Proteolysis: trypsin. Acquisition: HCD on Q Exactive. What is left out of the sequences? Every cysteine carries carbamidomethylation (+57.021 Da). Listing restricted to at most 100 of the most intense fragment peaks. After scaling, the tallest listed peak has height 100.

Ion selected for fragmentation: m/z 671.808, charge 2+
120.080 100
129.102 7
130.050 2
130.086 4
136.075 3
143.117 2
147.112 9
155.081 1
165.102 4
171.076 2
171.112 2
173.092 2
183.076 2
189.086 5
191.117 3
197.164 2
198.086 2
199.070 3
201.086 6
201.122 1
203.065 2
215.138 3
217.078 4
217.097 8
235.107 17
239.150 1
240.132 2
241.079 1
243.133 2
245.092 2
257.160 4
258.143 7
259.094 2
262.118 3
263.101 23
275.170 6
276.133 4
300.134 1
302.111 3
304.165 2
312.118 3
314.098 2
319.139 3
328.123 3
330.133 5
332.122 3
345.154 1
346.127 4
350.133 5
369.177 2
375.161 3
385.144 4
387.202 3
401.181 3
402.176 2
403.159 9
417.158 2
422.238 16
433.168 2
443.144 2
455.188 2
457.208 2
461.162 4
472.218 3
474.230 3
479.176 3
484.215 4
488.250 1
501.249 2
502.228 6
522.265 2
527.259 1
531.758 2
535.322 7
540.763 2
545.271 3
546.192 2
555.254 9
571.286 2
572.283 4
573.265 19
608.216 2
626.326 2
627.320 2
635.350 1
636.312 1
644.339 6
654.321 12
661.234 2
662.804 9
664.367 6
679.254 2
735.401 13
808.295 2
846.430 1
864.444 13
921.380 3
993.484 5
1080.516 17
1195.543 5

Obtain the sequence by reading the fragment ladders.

Precursor: m/z 671.808; charge: 2+; neutral mass: 1341.601 Da.

y series (read from the C-terminus; start 19.018, water plus a proton):
y1 147.112: +128.094 = K
y2 275.170: +128.058 = Q
y3 422.238: +147.068 = F
y4 535.322: +113.084 = L/I
y5 664.367: +129.045 = E
y6 735.401: +71.034 = A
y7 864.444: +129.043 = E
y8 993.484: +129.040 = E
y9 1080.516: +87.032 = S
y10 1195.543: +115.027 = D
Subtracting the last y ion from MH+: 147.07 = F

From the N-terminus, the b series, with one proton (1.007) as its origin:
b2 263.101: +262.094 = a mass that would fit D + F, or M + M
b3 350.133: +87.032 = S
b4 479.176: +129.043 = E
b5 608.216: +129.040 = E
b6 679.254: +71.038 = A
b7 808.295: +129.041 = E
b8 921.380: +113.085 = L/I
Beyond the last b ion, up to the whole peptide (MH+, less water): 403.22 = a gap of unknown composition

Spectrum assigned to FDSEEAEIFQK (calc. 1341.609 Da). The masses do not tell L from I, so that choice is not read from the ladders.

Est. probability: 0.99
Assigned peaks:
147.11 y1
275.17 y2
422.24 y3
535.32 y4
664.37 y5
735.40 y6
864.44 y7
993.48 y8
1080.52 y9
540.76 y9^2
1195.54 y10
263.10 b2
350.13 b3
479.18 b4
608.22 b5
679.25 b6
808.30 b7
921.38 b8
129.10 y1-18
130.09 y1-17
257.16 y2-18
258.14 y2-17
846.43 y7-18
531.76 y9-18^2
245.09 b2-18
332.12 b3-18
461.16 b4-18
235.11 a2
662.80 prec-18^2
173.09 int(EA-28)
183.08 int(EA-18)
201.09 int(EA)
203.07 int(DS)
215.14 int(EI-28)
243.13 int(EI)
276.13 int(FQ)
417.16 int(SEEA)
120.08 imm(F)